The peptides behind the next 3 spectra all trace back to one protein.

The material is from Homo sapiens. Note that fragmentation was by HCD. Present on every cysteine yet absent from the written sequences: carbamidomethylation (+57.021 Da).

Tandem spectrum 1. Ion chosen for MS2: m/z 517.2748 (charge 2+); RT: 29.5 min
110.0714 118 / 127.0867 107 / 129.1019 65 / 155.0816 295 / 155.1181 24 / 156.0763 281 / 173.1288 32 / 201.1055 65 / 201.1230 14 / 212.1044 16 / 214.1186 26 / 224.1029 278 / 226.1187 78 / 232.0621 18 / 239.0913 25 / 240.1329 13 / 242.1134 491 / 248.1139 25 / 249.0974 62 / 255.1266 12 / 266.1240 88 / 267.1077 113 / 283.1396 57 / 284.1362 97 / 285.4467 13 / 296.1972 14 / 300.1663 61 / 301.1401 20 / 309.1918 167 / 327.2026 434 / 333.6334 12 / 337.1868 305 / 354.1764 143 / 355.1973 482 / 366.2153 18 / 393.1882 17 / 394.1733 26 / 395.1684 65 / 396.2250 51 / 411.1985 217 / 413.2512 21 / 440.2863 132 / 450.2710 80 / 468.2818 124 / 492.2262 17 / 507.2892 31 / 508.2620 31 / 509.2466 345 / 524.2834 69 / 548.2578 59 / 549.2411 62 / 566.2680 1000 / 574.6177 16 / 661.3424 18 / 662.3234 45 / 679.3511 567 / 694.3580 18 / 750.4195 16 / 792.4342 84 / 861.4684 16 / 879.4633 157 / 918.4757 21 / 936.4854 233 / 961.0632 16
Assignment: PGSIIGPQQH, 99%
Annotated peaks:
110.0714 118 [Imm-H] / 127.0867 107 [a2] / 129.1019 65 [unassigned] / 155.0816 295 [b2] / 155.1181 24 [unassigned] / 156.0763 281 [y1] / 173.1288 32 [int(SI-CO)] / 201.1055 65 [unassigned] / 201.1230 14 [int(SI)] / 212.1044 16 [unassigned] / 214.1186 26 [a3] / 224.1029 278 [b3-H2O] / 226.1187 78 [int(PQ)] / 232.0621 18 [unassigned] / 239.0913 25 [unassigned] / 240.1329 13 [unassigned] / 242.1134 491 [b3] / 248.1139 25 [unassigned] / 249.0974 62 [unassigned] / 255.1266 12 [unassigned] / 266.1240 88 [y2-H2O] / 267.1077 113 [y2-NH3] / 283.1396 57 [int(GPQ)] / 284.1362 97 [y2] / 285.4467 13 [unassigned] / 296.1972 14 [unassigned] / 300.1663 61 [unassigned] / 301.1401 20 [unassigned] / 309.1918 167 [unassigned] / 327.2026 434 [a4] / 333.6334 12 [unassigned] / 337.1868 305 [b4-H2O] / 354.1764 143 [int(PQQ)] / 355.1973 482 [b4] / 366.2153 18 [unassigned] / 393.1882 17 [unassigned] / 394.1733 26 [unassigned] / 395.1684 65 [y3-NH3] / 396.2250 51 [int(IGPQ)] / 411.1985 217 [int(GPQQ)] / 413.2512 21 [unassigned] / 440.2863 132 [a5] / 450.2710 80 [b5-H2O] / 468.2818 124 [b5] / 492.2262 17 [unassigned] / 507.2892 31 [b6-H2O] / 508.2620 31 [unassigned] / 509.2466 345 [y4] / 524.2834 69 [unassigned] / 548.2578 59 [unassigned] / 549.2411 62 [y5-NH3] / 566.2680 1000 [y5] / 574.6177 16 [unassigned] / 661.3424 18 [unassigned] / 662.3234 45 [y6-NH3] / 679.3511 567 [y6] / 694.3580 18 [unassigned] / 750.4195 16 [b8] / 792.4342 84 [y7] / 861.4684 16 [unassigned] / 879.4633 157 [y8] / 918.4757 21 [y9-H2O] / 936.4854 233 [y9] / 961.0632 16 [unassigned]

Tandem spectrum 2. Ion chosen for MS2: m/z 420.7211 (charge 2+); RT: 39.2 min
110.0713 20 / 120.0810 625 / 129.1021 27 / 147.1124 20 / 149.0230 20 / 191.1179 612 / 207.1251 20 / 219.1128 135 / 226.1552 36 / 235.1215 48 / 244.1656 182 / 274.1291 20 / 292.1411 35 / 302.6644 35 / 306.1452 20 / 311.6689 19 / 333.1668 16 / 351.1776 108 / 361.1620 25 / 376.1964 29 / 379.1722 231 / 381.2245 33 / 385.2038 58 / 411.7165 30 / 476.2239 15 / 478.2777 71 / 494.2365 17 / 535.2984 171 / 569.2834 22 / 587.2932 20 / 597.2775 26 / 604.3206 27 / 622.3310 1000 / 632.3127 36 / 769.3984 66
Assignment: AFSGPHPK, 99%
Annotated peaks:
110.0713 20 [Imm-H] / 120.0810 625 [Imm-F] / 129.1021 27 [y1-H2O] / 147.1124 20 [y1] / 149.0230 20 [unassigned] / 191.1179 612 [a2] / 207.1251 20 [unassigned] / 219.1128 135 [b2] / 226.1552 36 [y2-H2O] / 235.1215 48 [unassigned] / 244.1656 182 [y2] / 274.1291 20 [unassigned] / 292.1411 35 [int(GPH)] / 302.6644 35 [y6-H2O^2] / 306.1452 20 [b3] / 311.6689 19 [y6^2] / 333.1668 16 [unassigned] / 351.1776 108 [unassigned] / 361.1620 25 [unassigned] / 376.1964 29 [y7-H2O^2] / 379.1722 231 [int(SGPH)] / 381.2245 33 [y3] / 385.2038 58 [y7^2] / 411.7165 30 [p-H2O^2] / 476.2239 15 [unassigned] / 478.2777 71 [y4] / 494.2365 17 [unassigned] / 535.2984 171 [y5] / 569.2834 22 [a6] / 587.2932 20 [unassigned] / 597.2775 26 [b6] / 604.3206 27 [y6-H2O] / 622.3310 1000 [y6] / 632.3127 36 [unassigned] / 769.3984 66 [y7]

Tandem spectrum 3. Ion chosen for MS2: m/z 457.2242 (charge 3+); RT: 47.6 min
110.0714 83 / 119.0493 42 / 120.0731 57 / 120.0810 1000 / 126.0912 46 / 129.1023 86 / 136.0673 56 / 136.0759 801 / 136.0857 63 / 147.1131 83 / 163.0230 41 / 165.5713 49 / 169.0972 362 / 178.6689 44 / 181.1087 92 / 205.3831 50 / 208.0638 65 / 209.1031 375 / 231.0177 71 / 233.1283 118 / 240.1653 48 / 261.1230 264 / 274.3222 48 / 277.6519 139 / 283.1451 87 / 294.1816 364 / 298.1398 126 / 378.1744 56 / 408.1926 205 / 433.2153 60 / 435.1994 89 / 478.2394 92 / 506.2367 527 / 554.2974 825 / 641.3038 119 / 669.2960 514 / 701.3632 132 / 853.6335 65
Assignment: HAPEAYFPYFK, 99%
Annotated peaks:
110.0714 83 [Imm-H] / 119.0493 42 [unassigned] / 120.0731 57 [unassigned] / 120.0810 1000 [Imm-F] / 126.0912 46 [unassigned] / 129.1023 86 [y1-H2O] / 136.0673 56 [unassigned] / 136.0759 801 [Imm-Y] / 136.0857 63 [unassigned] / 147.1131 83 [y1] / 163.0230 41 [unassigned] / 165.5713 49 [unassigned] / 169.0972 362 [int(AP)] / 178.6689 44 [unassigned] / 181.1087 92 [a2] / 205.3831 50 [unassigned] / 208.0638 65 [unassigned] / 209.1031 375 [b2] / 231.0177 71 [unassigned] / 233.1283 118 [int(PY-CO)] / 240.1653 48 [unassigned] / 261.1230 264 [int(PY)] / 274.3222 48 [unassigned] / 277.6519 139 [y4^2] / 283.1451 87 [unassigned] / 294.1816 364 [y2] / 298.1398 126 [int(APE)] / 378.1744 56 [unassigned] / 408.1926 205 [int(YFP)] / 433.2153 60 [unassigned] / 435.1994 89 [b4] / 478.2394 92 [a5] / 506.2367 527 [b5] / 554.2974 825 [y4] / 641.3038 119 [a6] / 669.2960 514 [b6] / 701.3632 132 [y5] / 853.6335 65 [unassigned]

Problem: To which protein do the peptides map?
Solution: Dual specificity protein phosphatase CDC14A (CDC14A, Q9UNH5).

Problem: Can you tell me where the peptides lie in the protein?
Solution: AFSGPHPK (190-197), HAPEAYFPYFK (207-217), PGSIIGPQQH (313-322).

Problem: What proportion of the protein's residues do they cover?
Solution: In residues: 29 of 594, or 5%.